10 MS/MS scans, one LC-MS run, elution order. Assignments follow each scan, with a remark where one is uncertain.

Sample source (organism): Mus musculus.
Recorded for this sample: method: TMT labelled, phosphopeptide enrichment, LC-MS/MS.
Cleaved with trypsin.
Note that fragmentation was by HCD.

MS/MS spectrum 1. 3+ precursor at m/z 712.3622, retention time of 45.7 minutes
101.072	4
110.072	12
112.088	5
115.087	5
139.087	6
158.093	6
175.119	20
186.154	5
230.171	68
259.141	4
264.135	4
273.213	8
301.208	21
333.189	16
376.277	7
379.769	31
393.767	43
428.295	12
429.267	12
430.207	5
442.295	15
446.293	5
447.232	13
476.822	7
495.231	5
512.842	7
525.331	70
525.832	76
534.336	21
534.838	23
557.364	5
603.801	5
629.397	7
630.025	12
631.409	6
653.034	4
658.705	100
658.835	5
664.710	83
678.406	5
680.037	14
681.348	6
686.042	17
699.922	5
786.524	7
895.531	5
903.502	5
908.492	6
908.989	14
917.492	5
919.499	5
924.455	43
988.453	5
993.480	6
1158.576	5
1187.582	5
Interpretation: [TMT6plex]-AQK[TMT6plex]PPS[Phospho]PPAM[Oxidation]ENGTR [99%]
Modified residues: a TMT 6/10/11-plex tag on the N-terminus, a TMT 6/10/11-plex tag on K3, phosphorylation on S6 and oxidation on M10 | Bonds covered: 8 of 14 | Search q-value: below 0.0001 | Organism: Mus musculus | Order taken from the database: P5-S6, P7-E11, G13-T14
Explained peaks: 101.072 = immonium Q | 112.088 = immonium R-NH3 | 158.093 = y1-NH3 | 175.119 = y1 | 230.171 = whole tag | 259.141 = y2-NH3 | 273.213 = a1 | 301.208 = b1 | 333.189 = y3 | 393.767 = b3++ | 429.267 = b2 | 430.207 = y4-NH3 | 442.295 = b4++ | 447.232 = y4 | 525.331 = b6-H3PO4++ | 525.832 = b6-H3PO4++ iso1 | 786.524 = b3 | 924.455 = y9-CH4SO | 988.453 = y9

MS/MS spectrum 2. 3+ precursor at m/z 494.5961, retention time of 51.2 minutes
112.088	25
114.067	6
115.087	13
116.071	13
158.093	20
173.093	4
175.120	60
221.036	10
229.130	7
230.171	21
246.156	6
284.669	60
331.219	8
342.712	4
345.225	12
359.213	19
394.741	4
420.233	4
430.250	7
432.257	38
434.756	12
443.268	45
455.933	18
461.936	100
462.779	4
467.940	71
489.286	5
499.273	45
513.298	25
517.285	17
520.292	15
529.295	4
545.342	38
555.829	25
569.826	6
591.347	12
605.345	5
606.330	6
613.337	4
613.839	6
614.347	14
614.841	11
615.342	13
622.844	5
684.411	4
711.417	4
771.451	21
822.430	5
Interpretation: [TMT6plex]-EAS[Phospho]PSRLSVAR [99%]
Modified residues: a TMT 6/10/11-plex tag on the N-terminus and phosphorylation on S3 | Bonds covered: 9 of 10 | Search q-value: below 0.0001 | Organism: Mus musculus | Order taken from the database: S5-R6
Explained peaks: 112.088 = immonium R-NH3 | 158.093 = y1-NH3 | 175.120 = y1 | 229.130 = y2-NH3 | 230.171 = whole tag | 246.156 = y2 | 331.219 = a1 | 342.712 = y6-NH3++ | 345.225 = y3 | 359.213 = b1 | 394.741 = y7++ | 420.233 = b6-H3PO4++ | 430.250 = b2 | 432.257 = y4 | 434.756 = y8-NH3++ | 443.268 = y8++ | 461.936 = precursor-H3PO4+++ | 499.273 = b3-H3PO4 | 513.298 = y10-H3PO4++ | 520.292 = b8-H3PO4++ | 545.342 = y5 | 569.826 = b9-H3PO4++ | 605.345 = b10-H3PO4++ | 684.411 = y6-NH3 | 771.451 = y7-NH3

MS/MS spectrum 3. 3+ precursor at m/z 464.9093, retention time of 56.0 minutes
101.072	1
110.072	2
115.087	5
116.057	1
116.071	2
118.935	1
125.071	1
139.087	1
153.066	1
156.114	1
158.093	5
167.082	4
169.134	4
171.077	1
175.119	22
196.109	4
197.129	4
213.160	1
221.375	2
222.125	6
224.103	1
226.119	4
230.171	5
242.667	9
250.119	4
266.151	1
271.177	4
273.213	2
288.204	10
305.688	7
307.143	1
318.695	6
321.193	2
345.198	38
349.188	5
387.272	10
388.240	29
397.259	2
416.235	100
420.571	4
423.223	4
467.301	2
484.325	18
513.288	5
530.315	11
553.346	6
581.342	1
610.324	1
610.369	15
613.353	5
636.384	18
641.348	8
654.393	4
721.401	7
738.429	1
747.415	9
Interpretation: [TMT6plex]-DAPQTS[Phospho]PVLR [95%]
Modified residues: a TMT 6/10/11-plex tag on the N-terminus and phosphorylation on S6 | Bonds covered: 8 of 9 | Organism: Mus musculus | Order taken from the database: T5-S6
Explained peaks: 101.072 = immonium Q | 158.093 = y1-NH3 | 169.134 = internal PV-CO | 175.119 = y1 | 197.129 = internal PV | 213.160 = internal VL | 226.119 = internal PQ | 230.171 = whole tag | 242.667 = y4++ | 271.177 = y2-NH3 | 288.204 = y2 | 345.198 = b1 | 387.272 = y3 | 388.240 = a2 | 416.235 = b2 | 467.301 = y4-NH3 | 484.325 = y4 | 513.288 = b3 | 553.346 = y5-H3PO4 | 613.353 = a4 | 641.348 = b4 | 654.393 = y6-H3PO4

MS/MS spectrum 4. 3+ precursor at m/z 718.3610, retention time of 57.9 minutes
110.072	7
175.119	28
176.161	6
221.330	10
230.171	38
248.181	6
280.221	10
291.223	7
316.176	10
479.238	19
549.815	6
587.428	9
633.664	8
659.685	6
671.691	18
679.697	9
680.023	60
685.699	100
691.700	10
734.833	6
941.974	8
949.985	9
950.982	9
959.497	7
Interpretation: [TMT6plex]-K[TMT6plex]PS[Phospho]SEEGGPDRNWR [50%] / [TMT6plex]-K[TMT6plex]PSS[Phospho]EEGGPDRNWR [40%]
These differ only in where the modification sits.
Explained peaks for the first candidate: 175.119 = y1 | 230.171 = whole tag | 316.176 = y4++ | 479.238 = y8++ | 549.815 = b6-H3PO4++ | 587.428 = b1 | 685.699 = precursor-H3PO4+++ | 734.833 = y13-H3PO4++

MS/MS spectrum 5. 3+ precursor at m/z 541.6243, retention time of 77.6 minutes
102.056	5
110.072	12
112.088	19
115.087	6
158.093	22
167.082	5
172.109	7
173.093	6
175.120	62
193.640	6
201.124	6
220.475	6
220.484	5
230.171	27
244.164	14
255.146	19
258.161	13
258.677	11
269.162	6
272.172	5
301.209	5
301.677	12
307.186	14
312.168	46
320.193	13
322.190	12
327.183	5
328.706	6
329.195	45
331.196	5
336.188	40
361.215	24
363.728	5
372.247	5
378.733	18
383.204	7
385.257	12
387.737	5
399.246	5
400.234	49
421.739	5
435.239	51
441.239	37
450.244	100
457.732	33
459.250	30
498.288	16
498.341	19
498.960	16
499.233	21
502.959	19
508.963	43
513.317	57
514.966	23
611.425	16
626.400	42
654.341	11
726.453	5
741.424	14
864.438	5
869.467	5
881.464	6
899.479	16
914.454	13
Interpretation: [TMT6plex]-RESS[Phospho]LDILAPGR [95%]
Modified residues: a TMT 6/10/11-plex tag on the N-terminus and phosphorylation on S4 | Bonds covered: 9 of 11 | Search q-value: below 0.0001 | Organism: Mus musculus | Order taken from the database: S4-L5, P10-G11
Explained peaks: 102.056 = immonium E | 112.088 = immonium R-NH3 | 158.093 = y1-NH3 | 175.120 = y1 | 193.640 = b1++ | 230.171 = whole tag | 258.161 = b2++ | 301.677 = b3++ | 312.168 = y3-NH3 | 329.195 = y3 | 336.188 = b4-H3PO4++ | 383.204 = y4-NH3 | 400.234 = y4 | 450.244 = b6-H3PO4++ | 498.288 = b2-NH3 | 499.233 = b6++ | 508.963 = precursor-H3PO4+++ | 513.317 = y5 | 626.400 = y6 | 741.424 = y7 | 899.479 = b6-H3PO4

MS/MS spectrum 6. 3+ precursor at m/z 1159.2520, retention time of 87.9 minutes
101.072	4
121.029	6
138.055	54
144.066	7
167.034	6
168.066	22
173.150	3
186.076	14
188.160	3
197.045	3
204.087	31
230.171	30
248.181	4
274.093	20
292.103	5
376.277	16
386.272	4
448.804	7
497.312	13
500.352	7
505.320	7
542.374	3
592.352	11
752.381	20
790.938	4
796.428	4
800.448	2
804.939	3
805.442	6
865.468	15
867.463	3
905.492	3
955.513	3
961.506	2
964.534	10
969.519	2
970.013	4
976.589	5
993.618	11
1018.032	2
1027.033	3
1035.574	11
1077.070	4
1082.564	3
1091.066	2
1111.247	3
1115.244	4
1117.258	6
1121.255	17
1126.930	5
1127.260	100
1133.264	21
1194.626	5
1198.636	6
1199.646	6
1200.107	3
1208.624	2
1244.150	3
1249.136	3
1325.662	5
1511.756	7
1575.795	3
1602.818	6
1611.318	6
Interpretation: [TMT6plex]-RRPVSVS[Phospho]PSSSQEISENQYAVIC[Carbamidomethyl]SEK[TMT6plex] [75%] / [TMT6plex]-RRPVS[Phospho]VSPSSSQEISENQYAVIC[Carbamidomethyl]SEK[TMT6plex] [20%]
These differ only in where the modification sits.
Organism: Mus musculus
Explained peaks for the first candidate: 101.072 = immonium Q | 230.171 = whole tag | 376.277 = y1 | 386.272 = b1 | 497.312 = b7-H3PO4++ | 505.320 = y2 | 542.374 = b2 | 592.352 = y3 | 752.381 = y4 | 804.939 = b13-H3PO4++ | 865.468 = y5 | 964.534 = y6 | 969.519 = b16-H3PO4++ | 970.013 = b16-H3PO4++ iso1 | 993.618 = b7-H3PO4 | 1035.574 = y7 | 1198.636 = y8 | 1199.646 = y8 iso1

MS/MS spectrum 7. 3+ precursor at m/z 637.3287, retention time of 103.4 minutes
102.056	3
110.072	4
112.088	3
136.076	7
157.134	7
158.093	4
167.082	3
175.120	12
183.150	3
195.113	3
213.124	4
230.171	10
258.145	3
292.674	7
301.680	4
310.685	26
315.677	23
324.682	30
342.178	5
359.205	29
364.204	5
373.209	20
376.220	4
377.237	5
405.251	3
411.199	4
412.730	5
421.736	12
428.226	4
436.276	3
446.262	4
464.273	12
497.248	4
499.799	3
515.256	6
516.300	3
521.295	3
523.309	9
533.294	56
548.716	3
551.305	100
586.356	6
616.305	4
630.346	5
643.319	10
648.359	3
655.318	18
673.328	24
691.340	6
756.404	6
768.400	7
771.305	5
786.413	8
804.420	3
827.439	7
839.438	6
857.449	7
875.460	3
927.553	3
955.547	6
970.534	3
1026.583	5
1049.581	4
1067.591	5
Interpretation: [TMT6plex]-FSSPPPLAIGTSS[Phospho]PSR [90%] / [TMT6plex]-FSSPPPLAIGTS[Phospho]SPSR [5%]
These differ only in where the modification sits.
Modified residues: a TMT 6/10/11-plex tag on the N-terminus and phosphorylation on S13 | Bonds covered: 9 of 15 | Organism: Mus musculus | Order taken from the database: P5-L7, G10-S13, P14-S15
Explained peaks for the first candidate: 112.088 = immonium R-NH3 | 158.093 = y1-NH3 | 175.120 = y1 | 195.113 = internal PP | 230.171 = whole tag | 342.178 = y3-NH3 | 359.205 = y3 | 377.237 = b1 | 405.251 = internal PPPL | 428.226 = y4-H3PO4 | 436.276 = a2 | 446.262 = b2-H2O | 464.273 = b2 | 515.256 = y5-H3PO4 | 523.309 = a3 | 533.294 = b3-H2O | 551.305 = b3 | 616.305 = y6-H3PO4 | 630.346 = b4-H2O | 648.359 = b4 | 673.328 = y7-H3PO4 | 771.305 = y7 | 786.413 = y8-H3PO4 | 857.449 = y9-H3PO4 | 927.553 = a7 | 955.547 = b7 | 970.534 = y10-H3PO4 | 1026.583 = b8 | 1067.591 = y11-H3PO4

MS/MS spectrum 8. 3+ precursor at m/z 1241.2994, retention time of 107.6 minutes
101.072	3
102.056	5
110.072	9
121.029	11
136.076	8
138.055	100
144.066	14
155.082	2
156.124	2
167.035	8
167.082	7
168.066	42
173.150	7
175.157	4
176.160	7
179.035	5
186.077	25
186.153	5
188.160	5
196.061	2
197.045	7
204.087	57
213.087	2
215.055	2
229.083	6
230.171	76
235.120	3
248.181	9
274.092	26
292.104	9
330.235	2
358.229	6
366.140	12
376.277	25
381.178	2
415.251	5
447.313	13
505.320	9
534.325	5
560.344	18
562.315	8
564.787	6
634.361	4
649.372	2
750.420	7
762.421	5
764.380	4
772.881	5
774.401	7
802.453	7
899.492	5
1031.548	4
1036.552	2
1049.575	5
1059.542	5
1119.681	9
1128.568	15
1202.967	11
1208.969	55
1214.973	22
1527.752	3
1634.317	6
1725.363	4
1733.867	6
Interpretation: [TMT6plex]-QGFPDRES[Phospho]PVSDLTSTGLYQDK[TMT6plex]QEEK[TMT6plex] [85%]
Modified residues: a TMT 6/10/11-plex tag on the N-terminus, phosphorylation on S8, a TMT 6/10/11-plex tag on K22 and a TMT 6/10/11-plex tag on K26 | Bonds covered: 11 of 25 | Organism: Mus musculus | Order taken from the database: P4-D5, R6-E7, S8-D12, L13-D21
Explained peaks: 101.072 = immonium Q | 102.056 = immonium E | 136.076 = immonium Y | 230.171 = whole tag | 330.235 = a1 | 358.229 = b1 | 376.277 = y1 | 415.251 = b2 | 505.320 = y2 | 534.325 = a3 | 560.344 = y5++ | 562.315 = b3 | 564.787 = b8-H3PO4++ | 634.361 = y3 | 762.421 = y4 | 774.401 = b5 | 1031.548 = a7 | 1049.575 = y14++ | 1059.542 = b7 | 1119.681 = y5 | 1128.568 = b8-H3PO4

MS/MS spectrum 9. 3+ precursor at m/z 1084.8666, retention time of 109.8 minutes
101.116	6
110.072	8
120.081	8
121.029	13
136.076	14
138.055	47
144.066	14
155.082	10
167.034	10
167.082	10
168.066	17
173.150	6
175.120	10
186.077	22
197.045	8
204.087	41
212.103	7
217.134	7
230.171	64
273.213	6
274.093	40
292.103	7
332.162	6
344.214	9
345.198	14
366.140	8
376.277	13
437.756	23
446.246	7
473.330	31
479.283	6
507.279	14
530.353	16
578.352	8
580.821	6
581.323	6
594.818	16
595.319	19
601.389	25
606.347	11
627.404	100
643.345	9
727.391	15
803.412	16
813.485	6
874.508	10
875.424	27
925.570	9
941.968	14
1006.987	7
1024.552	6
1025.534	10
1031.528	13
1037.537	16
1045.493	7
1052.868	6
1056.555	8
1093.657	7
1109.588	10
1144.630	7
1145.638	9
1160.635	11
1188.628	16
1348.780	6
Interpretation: [TMT6plex]-DGK[TMT6plex]DQGEPVS[Phospho]PSEDEPFSWPGPK[TMT6plex] [98%]
Modified residues: a TMT 6/10/11-plex tag on the N-terminus, a TMT 6/10/11-plex tag on K3, phosphorylation on S10 and a TMT 6/10/11-plex tag on K23 | Bonds covered: 10 of 22 | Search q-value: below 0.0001 | Organism: Mus musculus | Order taken from the database: G2-D4, Q5-E7, V9-E15, P16-S18
Explained peaks: 120.081 = immonium F | 230.171 = whole tag | 332.162 = internal PFS | 345.198 = b1 | 376.277 = y1 | 437.756 = b4++ | 473.330 = y2 | 530.353 = y3 | 594.818 = b7++ | 595.319 = b7++ iso1 | 627.404 = y4 | 643.345 = b8++ | 727.391 = b10-H3PO4++ | 813.485 = y5 | 874.508 = b4 | 1144.630 = y8 | 1145.638 = y8 iso1 | 1160.635 = a7 | 1188.628 = b7

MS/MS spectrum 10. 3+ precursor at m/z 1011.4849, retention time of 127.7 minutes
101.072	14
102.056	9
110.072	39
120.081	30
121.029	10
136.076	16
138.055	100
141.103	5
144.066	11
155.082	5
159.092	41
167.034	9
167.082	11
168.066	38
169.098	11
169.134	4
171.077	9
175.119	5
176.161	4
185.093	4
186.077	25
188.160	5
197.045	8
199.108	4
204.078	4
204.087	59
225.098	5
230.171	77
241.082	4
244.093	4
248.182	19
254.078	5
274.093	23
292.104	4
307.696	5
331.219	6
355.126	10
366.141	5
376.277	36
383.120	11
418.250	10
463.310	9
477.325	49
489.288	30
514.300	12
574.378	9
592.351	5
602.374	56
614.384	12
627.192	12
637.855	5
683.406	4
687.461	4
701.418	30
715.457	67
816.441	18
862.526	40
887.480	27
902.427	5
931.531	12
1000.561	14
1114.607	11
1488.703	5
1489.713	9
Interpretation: [TMT6plex]-TSALLFSS[Phospho]DEEDQWNIADSHTK[TMT6plex] [65%] / [TMT6plex]-TSALLFS[Phospho]SDEEDQWNIADSHTK[TMT6plex] [35%]
These differ only in where the modification sits.
Organism: Mus musculus
Explained peaks for the first candidate: 101.072 = immonium Q | 102.056 = immonium E | 110.072 = immonium H | 120.081 = immonium F | 159.092 = immonium W | 225.098 = internal SH | 230.171 = whole tag | 244.093 = internal DQ | 307.696 = y3++ | 331.219 = b1 | 376.277 = y1 | 418.250 = b2 | 477.325 = y2 | 489.288 = b3 | 574.378 = a4 | 602.374 = b4 | 614.384 = y3 | 683.406 = y4-H2O | 687.461 = a5 | 701.418 = y4 | 715.457 = b5 | 816.441 = y5 | 862.526 = b6 | 887.480 = y6 | 1000.561 = y7 | 1114.607 = y8